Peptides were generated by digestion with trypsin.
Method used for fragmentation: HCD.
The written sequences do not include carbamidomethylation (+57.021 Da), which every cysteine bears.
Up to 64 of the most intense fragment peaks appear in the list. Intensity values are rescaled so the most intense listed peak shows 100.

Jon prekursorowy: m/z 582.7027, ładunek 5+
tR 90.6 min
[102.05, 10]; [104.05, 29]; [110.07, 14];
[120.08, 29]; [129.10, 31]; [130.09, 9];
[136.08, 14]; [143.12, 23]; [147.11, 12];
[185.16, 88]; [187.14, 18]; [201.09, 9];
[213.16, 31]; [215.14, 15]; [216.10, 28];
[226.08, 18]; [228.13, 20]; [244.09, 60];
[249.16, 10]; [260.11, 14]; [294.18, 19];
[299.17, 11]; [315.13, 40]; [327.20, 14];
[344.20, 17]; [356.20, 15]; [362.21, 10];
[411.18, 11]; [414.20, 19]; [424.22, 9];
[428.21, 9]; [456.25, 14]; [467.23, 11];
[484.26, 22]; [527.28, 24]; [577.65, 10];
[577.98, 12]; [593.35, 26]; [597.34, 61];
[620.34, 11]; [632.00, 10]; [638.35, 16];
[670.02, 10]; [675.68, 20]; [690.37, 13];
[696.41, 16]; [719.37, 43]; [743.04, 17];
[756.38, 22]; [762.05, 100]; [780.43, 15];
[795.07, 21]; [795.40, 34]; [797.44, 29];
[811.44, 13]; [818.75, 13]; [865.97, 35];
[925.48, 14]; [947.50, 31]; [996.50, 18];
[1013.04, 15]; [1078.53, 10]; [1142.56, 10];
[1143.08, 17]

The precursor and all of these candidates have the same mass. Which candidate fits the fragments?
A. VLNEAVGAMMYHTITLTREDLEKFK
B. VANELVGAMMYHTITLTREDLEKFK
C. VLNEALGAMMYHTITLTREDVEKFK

A

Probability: 99%
Fragment annotation: 102.05 imm. E; 104.05 imm. M; 110.07 imm. H; 120.08 imm. F; 129.10 y(1)-H2O; 130.09 y(1)-NH3; 136.08 imm. Y; 147.11 y(1); 185.16 a(2); 187.14 internal-TI-CO; 201.09 internal-EA; 213.16 b(2); 215.14 internal-TI; 216.10 internal-NE-CO; 226.08 internal-NE-H2O; 228.13 internal-LN; 244.09 internal-NE; 260.11 internal-GAM; 294.18 y(2); 299.17 internal-AVGA; 315.13 internal-NEA; 327.20 b(3); 414.20 internal-NEAV; 428.21 internal-LNEA; 456.25 b(4); 527.28 b(5); 577.65 y(14)^3; 577.98 y(14)^3 13C; 632.00 y(15)^3; 675.68 y(16)^3; 690.37 y(11)^2; 719.37 y(17)^3; 743.04 y(18)^3; 762.05 y(19)^3; 795.07 y(20)^3; 795.40 y(20)^3 13C; 797.44 y(13)^2; 818.75 y(21)^3; 865.97 y(14)^2; 947.50 y(15)^2; 1078.53 y(17)^2; 1142.56 y(19)^2